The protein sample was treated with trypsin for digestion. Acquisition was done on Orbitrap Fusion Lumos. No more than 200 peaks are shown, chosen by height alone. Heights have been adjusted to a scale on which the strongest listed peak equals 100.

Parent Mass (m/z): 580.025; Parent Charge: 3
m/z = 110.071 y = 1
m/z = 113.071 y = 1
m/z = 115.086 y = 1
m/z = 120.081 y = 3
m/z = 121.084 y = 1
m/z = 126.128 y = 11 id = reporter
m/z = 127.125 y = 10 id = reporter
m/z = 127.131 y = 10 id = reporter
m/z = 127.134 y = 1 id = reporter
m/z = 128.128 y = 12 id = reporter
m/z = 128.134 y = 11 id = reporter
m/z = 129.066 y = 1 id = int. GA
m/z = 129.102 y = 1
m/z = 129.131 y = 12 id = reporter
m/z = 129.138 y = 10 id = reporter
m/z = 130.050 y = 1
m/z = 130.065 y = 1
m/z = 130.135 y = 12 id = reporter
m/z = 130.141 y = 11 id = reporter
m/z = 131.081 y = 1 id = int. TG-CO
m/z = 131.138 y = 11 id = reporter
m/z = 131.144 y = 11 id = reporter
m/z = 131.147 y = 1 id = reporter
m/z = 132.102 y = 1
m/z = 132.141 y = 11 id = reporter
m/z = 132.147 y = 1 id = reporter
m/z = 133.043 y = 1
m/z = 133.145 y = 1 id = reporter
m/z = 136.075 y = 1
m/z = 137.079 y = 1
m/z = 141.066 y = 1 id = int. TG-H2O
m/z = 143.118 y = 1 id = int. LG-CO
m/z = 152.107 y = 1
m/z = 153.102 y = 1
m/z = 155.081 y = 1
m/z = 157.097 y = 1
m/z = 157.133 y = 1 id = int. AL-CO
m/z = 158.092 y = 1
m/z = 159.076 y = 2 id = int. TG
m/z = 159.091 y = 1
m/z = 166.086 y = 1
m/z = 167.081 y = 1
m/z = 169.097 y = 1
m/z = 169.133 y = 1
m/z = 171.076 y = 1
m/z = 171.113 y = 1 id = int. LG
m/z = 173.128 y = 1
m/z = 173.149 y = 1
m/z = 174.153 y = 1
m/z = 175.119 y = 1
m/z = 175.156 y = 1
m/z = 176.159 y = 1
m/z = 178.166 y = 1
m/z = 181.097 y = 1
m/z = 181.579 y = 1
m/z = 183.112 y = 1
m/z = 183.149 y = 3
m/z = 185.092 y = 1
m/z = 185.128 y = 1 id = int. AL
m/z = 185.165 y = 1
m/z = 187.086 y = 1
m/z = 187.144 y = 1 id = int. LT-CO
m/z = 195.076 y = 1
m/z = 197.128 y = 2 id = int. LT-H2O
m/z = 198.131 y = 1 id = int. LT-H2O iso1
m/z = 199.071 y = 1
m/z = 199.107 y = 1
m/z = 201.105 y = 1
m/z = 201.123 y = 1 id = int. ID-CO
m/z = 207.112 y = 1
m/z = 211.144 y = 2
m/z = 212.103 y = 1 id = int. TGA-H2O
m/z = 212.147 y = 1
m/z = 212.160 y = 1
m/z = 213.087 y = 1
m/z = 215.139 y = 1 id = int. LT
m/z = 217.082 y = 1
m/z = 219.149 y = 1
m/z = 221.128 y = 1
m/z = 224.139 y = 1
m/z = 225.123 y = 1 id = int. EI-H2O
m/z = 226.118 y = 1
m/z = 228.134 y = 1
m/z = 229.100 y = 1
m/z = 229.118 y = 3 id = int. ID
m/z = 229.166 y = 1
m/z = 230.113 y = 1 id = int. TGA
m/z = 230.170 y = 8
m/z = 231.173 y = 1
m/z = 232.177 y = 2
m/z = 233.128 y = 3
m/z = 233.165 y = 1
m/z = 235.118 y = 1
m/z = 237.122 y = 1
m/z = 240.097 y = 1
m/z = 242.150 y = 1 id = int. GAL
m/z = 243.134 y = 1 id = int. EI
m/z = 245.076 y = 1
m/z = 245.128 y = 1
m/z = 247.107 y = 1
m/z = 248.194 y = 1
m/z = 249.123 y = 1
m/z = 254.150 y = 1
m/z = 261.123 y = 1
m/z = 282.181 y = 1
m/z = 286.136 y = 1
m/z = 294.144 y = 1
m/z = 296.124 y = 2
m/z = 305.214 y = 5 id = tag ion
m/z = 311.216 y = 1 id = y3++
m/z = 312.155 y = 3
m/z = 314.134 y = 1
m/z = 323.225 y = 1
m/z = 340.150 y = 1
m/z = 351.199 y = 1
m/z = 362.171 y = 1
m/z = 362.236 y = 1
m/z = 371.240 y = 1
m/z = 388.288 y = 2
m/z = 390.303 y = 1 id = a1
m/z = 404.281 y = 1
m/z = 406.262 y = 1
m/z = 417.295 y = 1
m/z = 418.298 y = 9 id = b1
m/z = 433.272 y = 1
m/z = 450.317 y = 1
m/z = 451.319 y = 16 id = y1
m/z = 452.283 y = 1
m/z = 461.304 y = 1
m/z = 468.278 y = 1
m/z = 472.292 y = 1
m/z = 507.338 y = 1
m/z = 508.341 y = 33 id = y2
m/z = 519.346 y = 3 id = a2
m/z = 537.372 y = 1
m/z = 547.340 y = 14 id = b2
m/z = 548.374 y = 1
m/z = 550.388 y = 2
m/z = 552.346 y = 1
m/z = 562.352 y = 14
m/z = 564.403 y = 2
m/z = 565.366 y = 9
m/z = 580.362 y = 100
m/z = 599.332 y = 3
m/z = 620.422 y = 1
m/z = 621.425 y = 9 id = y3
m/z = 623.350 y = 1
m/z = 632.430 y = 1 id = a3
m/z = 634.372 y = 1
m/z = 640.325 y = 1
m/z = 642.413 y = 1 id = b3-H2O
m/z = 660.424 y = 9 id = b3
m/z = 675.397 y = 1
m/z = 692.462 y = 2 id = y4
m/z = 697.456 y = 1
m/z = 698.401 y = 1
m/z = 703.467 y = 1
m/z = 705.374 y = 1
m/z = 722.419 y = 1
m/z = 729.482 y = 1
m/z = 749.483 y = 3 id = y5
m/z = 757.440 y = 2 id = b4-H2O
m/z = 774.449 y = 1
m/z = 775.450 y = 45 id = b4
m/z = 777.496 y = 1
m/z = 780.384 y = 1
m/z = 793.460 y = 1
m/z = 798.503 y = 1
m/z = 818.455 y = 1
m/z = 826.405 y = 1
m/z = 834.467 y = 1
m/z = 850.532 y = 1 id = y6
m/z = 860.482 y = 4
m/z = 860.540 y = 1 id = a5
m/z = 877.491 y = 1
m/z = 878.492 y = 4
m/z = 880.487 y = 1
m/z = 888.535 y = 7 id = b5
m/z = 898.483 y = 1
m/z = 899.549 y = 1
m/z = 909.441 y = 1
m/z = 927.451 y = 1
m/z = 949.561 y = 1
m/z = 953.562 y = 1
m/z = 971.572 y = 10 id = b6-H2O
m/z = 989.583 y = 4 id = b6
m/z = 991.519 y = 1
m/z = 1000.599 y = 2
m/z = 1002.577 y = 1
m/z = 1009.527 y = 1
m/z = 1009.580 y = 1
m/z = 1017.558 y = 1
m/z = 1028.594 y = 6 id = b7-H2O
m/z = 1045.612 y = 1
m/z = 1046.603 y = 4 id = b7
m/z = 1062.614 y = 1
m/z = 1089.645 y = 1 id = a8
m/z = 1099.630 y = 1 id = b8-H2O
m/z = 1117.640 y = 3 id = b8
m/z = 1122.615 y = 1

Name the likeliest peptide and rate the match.
[+304.2071]-LEIDLTGALGK[+304.2071]
Assignment confidence: 99%
Next best: none close

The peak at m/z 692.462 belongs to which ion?
Identity of m/z 692.462: y4 - the last 4 residues (ALGK), charge 1+.

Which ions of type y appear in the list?
y1, y2, y3, y4, y5 and y6.

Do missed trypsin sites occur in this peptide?
None.

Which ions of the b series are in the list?
b1, b2, b3, b4, b5, b6, b7 and b8.